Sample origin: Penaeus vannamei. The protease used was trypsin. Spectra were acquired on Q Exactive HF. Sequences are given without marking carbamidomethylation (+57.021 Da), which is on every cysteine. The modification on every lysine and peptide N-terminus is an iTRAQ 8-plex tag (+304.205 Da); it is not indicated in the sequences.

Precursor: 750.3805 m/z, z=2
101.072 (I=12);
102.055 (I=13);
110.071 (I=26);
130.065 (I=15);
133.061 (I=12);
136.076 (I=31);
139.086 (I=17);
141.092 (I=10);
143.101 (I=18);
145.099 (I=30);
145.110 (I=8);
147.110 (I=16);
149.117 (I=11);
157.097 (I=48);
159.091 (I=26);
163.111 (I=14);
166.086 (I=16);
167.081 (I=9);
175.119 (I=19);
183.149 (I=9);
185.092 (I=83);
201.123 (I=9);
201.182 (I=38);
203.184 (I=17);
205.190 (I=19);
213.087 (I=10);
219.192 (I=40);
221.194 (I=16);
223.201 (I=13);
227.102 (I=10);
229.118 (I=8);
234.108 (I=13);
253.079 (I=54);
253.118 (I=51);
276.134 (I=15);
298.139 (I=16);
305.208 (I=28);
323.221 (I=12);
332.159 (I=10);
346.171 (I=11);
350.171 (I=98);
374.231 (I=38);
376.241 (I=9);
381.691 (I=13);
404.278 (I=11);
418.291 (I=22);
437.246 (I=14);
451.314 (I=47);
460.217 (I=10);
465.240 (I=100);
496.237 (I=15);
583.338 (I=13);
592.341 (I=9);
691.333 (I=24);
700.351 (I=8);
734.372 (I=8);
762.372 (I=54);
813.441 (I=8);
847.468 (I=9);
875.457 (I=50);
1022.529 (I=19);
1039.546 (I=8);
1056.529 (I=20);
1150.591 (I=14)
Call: CPEALFQPSF [99%]
Modified residues: only the fixed ones | Theoretical neutral mass: 1498.7433 Da | Matched intensity: 35% | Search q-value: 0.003 | Neutral mass: 1498.746 Da | Cleavage: one end was not made by the enzyme | Order taken from the database: P2-E3
Peak assignments: 166.086 [y1], 253.118 [y2], 350.171 [y3], 465.240 [b1], 691.333 [b3], 762.372 [b4], 875.457 [b5], 1022.529 [b6], 1150.591 [b7], 332.159 [y3-H2O], 460.217 [y4-H2O], 437.246 [a1], 847.468 [a5], 298.139 [int. PEA], 101.072 [imm(Q)], 102.055 [imm(E)]